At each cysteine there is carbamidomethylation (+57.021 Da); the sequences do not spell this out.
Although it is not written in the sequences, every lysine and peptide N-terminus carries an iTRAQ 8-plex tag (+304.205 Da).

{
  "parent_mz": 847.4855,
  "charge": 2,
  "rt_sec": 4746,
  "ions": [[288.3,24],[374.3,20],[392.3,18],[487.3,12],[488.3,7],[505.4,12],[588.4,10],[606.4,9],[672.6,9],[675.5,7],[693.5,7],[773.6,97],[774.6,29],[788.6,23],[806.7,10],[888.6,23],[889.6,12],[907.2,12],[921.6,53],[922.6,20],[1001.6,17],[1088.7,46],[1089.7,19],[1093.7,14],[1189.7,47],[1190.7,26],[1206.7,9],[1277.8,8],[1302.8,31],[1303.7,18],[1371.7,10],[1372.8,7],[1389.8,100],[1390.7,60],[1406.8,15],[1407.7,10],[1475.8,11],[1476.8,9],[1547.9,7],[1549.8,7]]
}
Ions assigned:
mz,ion
288.3,y2+ +LR
672.6,y6+
773.6,y7+ +T
888.6,y8+ +D
1001.6,y9+ +L
1088.7,y10+ +S
1189.7,y11+ +T
1302.8,y12+ +L
392.3,b1+ +S
505.4,b2+ +L
606.4,b3+ +T
693.5,b4+ +S
806.7,b5+ +L
921.6,b6+ +D
1093.7,b8+ +TA
1206.7,b9+ +L
1277.8,b10+ +A
1406.8,b11+ +E
487.3,b2-H2O+
588.4,b3-H2O+
675.5,b4-H2O+
788.6,b5-H2O+
774.6,y7+ isotope
889.6,y8+ isotope
922.6,b6+ isotope
1089.7,y10+ isotope
1190.7,y11+ isotope
1303.7,y12+ isotope
1407.7,b11+ isotope
Match: SLTSLDTALAELR
Assignment confidence: 0.99
Modifications: only the fixed ones; Theoretical neutral mass: 1692.9565 Da; Precursor mass error: -0.0 ppm; Explained intensity: 72%; Bonds covered: 11 of 12; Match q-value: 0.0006; Residues whose order the peaks leave open: L12-R13

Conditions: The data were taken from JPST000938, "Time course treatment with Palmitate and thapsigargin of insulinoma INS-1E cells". The sample derives from Rattus rattus. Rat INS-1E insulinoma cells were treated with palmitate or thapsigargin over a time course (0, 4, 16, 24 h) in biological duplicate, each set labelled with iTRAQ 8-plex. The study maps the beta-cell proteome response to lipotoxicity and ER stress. Recorded for this sample: material: INS-1E insulinoma cells; strain: INS-1E. Digestion enzyme: trypsin. Tandem mass spectra were obtained on LTQ Orbitrap Velos by means of CID fragmentation. The fragment scans are low resolution (about ±0.5 m/z).